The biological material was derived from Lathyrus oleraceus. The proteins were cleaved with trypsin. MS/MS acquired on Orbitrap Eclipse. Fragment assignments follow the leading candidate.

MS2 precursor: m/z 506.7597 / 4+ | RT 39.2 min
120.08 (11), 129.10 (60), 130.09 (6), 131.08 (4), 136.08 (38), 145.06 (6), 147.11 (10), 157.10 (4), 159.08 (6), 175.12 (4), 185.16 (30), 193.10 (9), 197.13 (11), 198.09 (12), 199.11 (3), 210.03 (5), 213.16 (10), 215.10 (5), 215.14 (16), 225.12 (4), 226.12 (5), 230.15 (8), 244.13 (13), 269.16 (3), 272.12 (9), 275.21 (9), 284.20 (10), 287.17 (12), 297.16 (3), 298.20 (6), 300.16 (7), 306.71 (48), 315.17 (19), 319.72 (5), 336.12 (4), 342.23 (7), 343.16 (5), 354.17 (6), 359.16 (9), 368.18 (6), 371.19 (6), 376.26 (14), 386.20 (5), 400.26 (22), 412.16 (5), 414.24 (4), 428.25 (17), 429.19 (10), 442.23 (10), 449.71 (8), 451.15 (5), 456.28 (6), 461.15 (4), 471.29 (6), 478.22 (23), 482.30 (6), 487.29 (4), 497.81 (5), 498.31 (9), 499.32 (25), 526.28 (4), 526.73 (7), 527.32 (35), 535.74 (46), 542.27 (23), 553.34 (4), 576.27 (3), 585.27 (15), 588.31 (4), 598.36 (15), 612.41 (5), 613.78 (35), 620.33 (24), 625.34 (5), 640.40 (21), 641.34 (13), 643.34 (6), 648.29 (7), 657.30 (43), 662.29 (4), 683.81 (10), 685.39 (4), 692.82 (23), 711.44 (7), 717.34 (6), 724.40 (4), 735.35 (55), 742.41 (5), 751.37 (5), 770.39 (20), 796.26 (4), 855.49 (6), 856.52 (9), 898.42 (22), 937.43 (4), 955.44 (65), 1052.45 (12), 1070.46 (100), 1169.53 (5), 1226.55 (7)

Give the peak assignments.
y1 +K	147.11
y2 +K	275.21
y3 +T	376.26
y5 +DE	620.33
y6 +D	735.35
y6^2+	368.18
y7 +Y	898.42
y7^2+	449.71
y8 +G	955.44
y8^2+	478.22
y9 +D	1070.46
y9^2+	535.74
y10 +V	1169.53
y10^2+	585.27
y11 +G	1226.55
y11^2+	613.78
y12^2+ +S	657.30
y13^2+ +A	692.82
b2 +IV	213.16
b4 +KD	456.28
b5 +A	527.32
b6 +I	640.40
b7 +A	711.44
b9 +SG	855.49
b9^2+	428.25
y1-H2O	129.10
y1-NH3	130.09
y4-H2O	487.29
y6-H2O	717.34
y8-H2O	937.43
y9-H2O	1052.45
y9-H2O^2+	526.73
y10-H2O^2+	576.27
y12-H2O^2+	648.29
y13-H2O^2+	683.81
a2	185.16
a5	499.32
a6	612.41
internal AS-CO	131.08
internal SG	145.06
internal GV	157.10
internal AS	159.08
internal VD	215.10
internal TK	230.15
internal KD	244.13
internal GVD	272.12
internal DAI	300.16
internal KDA	315.17
internal DGY	336.12
internal SGVD	359.16
internal DAIA	371.19
internal VKDA	414.24
internal DGYD	451.15
internal DDET	461.15
immonium Y	136.08

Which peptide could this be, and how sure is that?
- IVKDAIASGVDGYDDETKK | 99%